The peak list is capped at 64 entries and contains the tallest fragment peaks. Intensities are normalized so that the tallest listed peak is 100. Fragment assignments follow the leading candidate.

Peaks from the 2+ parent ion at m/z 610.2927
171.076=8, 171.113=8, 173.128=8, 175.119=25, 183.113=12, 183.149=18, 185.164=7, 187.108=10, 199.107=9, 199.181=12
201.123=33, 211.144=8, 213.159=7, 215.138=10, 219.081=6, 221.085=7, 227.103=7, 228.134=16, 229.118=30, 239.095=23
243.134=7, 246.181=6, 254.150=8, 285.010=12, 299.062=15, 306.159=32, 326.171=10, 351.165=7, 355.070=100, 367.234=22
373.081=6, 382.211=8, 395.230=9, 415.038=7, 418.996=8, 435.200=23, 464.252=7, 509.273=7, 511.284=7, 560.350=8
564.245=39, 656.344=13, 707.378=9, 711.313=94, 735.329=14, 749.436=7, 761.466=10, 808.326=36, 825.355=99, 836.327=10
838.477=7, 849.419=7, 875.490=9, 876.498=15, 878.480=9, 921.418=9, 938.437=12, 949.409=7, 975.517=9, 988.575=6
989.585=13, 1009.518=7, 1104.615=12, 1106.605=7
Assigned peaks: 175.119 (y1), 306.159 (y2), 435.200 (y3), 564.245 (y4), 711.313 (y5), 825.355 (y6), 938.437 (y7), 395.230 (b4), 509.273 (b5), 656.344 (b6), 808.326 (y6-17), 921.418 (y7-17), 254.150 (a3), 367.234 (a4)
Putative peptide: [Gln->pyro-Glu]-QGLLNFEEMR, 99%
PTMs: cyclisation to pyroglutamate on the N-terminus
Precursor error: +0.4 ppm
Explained intensity: 41%
Bond coverage: 7 of 9
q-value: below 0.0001
Protein: ATP-dependent Clp protease (clpC, O67325)
Organism: Aquifex aeolicus
Measured neutral mass: 1218.571 Da

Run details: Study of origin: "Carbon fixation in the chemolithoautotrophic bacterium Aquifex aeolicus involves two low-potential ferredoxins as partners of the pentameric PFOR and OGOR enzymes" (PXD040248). organism=Aquifex aeolicus. Conditions of this sample: strain: VF5; material: cells; medium: SME mineral medium with thiosulfate under H2/CO2; time: late exponential phase; extract: total protein extract (5% SDS), S-Trap digestion. The peptides come from proteins digested with trypsin. Note that the data were acquired on Q Exactive with HCD fragmentation.